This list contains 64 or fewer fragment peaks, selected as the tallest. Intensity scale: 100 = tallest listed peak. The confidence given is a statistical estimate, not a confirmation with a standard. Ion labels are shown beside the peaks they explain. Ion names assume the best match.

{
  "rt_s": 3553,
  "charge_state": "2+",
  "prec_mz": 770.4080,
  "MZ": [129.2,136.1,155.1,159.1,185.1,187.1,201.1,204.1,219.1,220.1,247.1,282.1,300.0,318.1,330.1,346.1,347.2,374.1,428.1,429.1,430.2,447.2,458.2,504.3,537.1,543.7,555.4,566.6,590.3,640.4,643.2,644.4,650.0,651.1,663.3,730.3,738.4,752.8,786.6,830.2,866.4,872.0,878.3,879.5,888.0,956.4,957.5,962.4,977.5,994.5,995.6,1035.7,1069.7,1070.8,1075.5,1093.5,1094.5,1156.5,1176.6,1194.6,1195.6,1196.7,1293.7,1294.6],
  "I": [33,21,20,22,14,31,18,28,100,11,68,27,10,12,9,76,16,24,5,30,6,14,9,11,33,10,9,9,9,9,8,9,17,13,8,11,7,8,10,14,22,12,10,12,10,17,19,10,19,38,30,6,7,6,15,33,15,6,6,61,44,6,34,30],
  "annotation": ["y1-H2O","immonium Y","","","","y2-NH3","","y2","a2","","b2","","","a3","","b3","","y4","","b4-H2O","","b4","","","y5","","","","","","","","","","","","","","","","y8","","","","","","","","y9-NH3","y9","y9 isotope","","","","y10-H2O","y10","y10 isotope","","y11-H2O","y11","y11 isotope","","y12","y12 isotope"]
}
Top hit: M(+15.99)VVTVQTDLYGIGK
Estimated confidence: near certain, 99%
Modifications: oxidation on M1
Elemental formula: C68H114N16O22S
Neutral mass: 1538.801 Da
Residues the ladder does not order: M1-V2, T7-L9, G11-I12, G13-K14

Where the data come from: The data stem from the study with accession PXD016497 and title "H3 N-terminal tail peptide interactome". The sample was obtained from Xenopus laevis. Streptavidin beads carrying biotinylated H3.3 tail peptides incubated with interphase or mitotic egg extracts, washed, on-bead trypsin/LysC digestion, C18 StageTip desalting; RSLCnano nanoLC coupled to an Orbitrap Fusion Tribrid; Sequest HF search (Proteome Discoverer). Experimental condition: material: egg extract; extract: biotinylated H3.3 N-terminal tail peptide pull-down, streptavidin beads. The proteins were cleaved with trypsin. Note that fragmentation was by HCD. The fragment scans are low resolution (about ±0.5 m/z).